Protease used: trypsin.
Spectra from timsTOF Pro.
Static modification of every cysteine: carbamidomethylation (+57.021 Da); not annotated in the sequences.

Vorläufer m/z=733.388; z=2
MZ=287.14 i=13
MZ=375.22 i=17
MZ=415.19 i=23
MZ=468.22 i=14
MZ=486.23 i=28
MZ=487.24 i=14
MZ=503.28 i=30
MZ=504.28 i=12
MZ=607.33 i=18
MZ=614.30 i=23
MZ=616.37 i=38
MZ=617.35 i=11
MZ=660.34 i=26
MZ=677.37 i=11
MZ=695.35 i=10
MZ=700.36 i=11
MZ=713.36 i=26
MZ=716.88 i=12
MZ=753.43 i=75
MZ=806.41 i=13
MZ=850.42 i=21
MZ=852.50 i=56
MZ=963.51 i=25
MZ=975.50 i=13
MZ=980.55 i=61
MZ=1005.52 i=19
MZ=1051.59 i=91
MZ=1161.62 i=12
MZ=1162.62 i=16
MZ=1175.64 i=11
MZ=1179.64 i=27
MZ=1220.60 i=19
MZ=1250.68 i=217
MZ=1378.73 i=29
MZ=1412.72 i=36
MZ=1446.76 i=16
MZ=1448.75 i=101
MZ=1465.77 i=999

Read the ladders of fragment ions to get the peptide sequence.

The uncharged mass of the precursor at m/z 733.388 (2+) is 1464.761 Da.

For the y series, read from the C-terminus and start from water plus a proton (19.018):
y? 375.22: +356.20 = a gap, not read here
y? 503.28: +128.06 = Q
y? 616.37: +113.09 = L/I
y? 753.43: +137.06 = H
y? 852.50: +99.07 = V
y? 980.55: +128.05 = Q
y? 1051.59: +71.04 = A
y? 1179.64: +128.05 = Q
y? 1250.68: +71.04 = A
y? 1378.73: +128.05 = Q
The whole peptide (MH+) lies 87.04 above the last y ion, matching S

With a proton (1.007) as the starting point, the b ladder from the N-terminus reads:
b? 287.14: +286.13 = a gap, not read here
b? 415.19: +128.05 = Q
b? 486.23: +71.04 = A
b? 614.30: +128.07 = Q
b? 713.36: +99.06 = V
b? 850.42: +137.06 = H
b? 963.51: +113.09 = L/I
b? 1220.60: +257.09 = a gap consistent with C(+57.02) + P, or E + Q
From the final b ion to the whole peptide (MH+ minus water): 227.16 = a gap consistent with A + R, or K + V

Between the cleavages of b 1220.60 and y 375.22, by the precursor mass: 129.04 = E

Result: SQAQAQVHLQE(227.16 Da), incomplete where a mass is shown. L is written for L/I.

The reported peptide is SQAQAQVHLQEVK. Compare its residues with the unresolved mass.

VK accounts for the 227.16 gap (calc. 227.163).
The whole peptide comes to 1464.768 Da, against 1464.761 measured.

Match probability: 99%
Assigned peaks:
1465.77,prec
1250.68,y11
1051.59,y9
753.43,y6
980.55,y8
852.50,y7
616.37,y5
503.28,y4
1378.73,y12
486.23,b5
1179.64,y10
713.36,b7
660.34,b12++
963.51,b9
614.30,b6
415.19,b4
850.42,b8
1220.60,b11
375.22,y3
1162.62,y10-NH3
468.22,b5-H2O
287.14,b3
1161.62,y10-H2O
695.35,b7-H2O